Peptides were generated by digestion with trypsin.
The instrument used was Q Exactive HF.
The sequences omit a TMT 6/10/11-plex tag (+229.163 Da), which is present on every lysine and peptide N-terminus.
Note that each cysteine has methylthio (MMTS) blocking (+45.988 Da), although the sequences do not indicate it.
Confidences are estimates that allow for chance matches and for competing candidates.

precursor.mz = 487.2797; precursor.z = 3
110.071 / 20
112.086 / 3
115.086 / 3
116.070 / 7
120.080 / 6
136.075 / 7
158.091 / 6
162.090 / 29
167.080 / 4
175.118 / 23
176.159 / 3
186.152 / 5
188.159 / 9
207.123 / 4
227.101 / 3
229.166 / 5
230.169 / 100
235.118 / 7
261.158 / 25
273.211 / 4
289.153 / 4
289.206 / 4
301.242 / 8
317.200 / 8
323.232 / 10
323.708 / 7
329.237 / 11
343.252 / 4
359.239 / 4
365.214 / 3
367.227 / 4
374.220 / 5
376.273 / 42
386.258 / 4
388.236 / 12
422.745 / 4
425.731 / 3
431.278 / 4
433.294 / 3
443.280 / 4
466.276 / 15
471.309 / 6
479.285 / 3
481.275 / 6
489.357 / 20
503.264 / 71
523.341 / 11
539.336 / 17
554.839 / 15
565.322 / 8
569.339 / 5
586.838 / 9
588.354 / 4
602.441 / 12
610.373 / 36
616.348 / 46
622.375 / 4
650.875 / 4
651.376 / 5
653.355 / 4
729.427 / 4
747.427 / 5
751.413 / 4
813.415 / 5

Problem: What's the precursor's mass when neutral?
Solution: It is 1458.817 Da, since (m/z − 1.00728) × 3 gives that value.

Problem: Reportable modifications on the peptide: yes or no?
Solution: Modifications to report: none.

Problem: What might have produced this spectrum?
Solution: SADLPHSFK
Chance of being right: 0.99

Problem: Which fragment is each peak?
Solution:
110.071  immonium H
120.080  immonium F
230.169  whole tag
289.206  a1
317.200  b1
365.214  y4-18(2+)
374.220  y4(2+)
376.273  y1
388.236  b2
422.745  y5(2+)
425.731  b6(2+)
479.285  y6(2+)
481.275  precursor-18(3+)
503.264  b3
523.341  y2
588.354  a4
610.373  y3
616.348  b4
747.427  y4

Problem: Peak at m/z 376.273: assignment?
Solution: The ion y1 accounts for m/z 376.273: the last residue (K), charge 1+.

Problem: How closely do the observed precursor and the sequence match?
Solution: Compared with the calculated m/z (487.2818), the error amounts to -4.4 ppm.

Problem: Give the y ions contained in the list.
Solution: y1, y2, y3, y4, y5 and y6.